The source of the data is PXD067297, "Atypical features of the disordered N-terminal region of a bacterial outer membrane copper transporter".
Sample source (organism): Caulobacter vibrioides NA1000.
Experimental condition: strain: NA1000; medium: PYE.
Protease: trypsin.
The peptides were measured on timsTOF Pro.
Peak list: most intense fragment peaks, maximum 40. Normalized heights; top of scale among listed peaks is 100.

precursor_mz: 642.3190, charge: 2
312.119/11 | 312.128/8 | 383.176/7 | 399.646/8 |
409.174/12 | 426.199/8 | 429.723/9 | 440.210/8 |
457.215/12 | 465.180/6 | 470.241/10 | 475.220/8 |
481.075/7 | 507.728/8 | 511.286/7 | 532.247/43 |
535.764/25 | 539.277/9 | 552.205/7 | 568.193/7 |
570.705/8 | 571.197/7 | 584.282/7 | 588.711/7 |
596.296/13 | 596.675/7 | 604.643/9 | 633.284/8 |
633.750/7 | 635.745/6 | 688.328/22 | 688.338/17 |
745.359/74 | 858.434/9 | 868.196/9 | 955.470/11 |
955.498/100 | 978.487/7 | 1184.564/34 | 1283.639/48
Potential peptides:
#1 VNDPLGGVGGQDR [high, 99%]
Modified residues: none; Elemental formula: C52H86N18O20; Error: -2.4 ppm; Matched intensity: 72%; Organism: Caulobacter vibrioides; Measured neutral mass: 1282.623 Da
Peak assignments:
312.119/11 "b3-NH3" | 312.128/8 "?" | 383.176/7 "?" | 399.646/8 "?" |
409.174/12 "b4-NH3" | 426.199/8 "b4" | 429.723/9 "y9++" | 440.210/8 "internal-NDPL" |
457.215/12 "y4-H2O" | 465.180/6 "?" | 470.241/10 "?" | 475.220/8 "y4" |
481.075/7 "?" | 507.728/8 "?" | 511.286/7 "a5" | 532.247/43 "y5" |
535.764/25 "y11++" | 539.277/9 "b5" | 552.205/7 "?" | 568.193/7 "?" |
570.705/8 "?" | 571.197/7 "?" | 584.282/7 "y12-NH3++" | 588.711/7 "?" |
596.296/13 "b6" | 596.675/7 "?" | 604.643/9 "?" | 633.284/8 "?" |
633.750/7 "?" | 635.745/6 "?" | 688.328/22 "?" | 688.338/17 "y7" |
745.359/74 "y8" | 858.434/9 "y9" | 868.196/9 "?" | 955.470/11 "?" |
955.498/100 "y10" | 978.487/7 "?" | 1184.564/34 "y12" | 1283.639/48 "prec"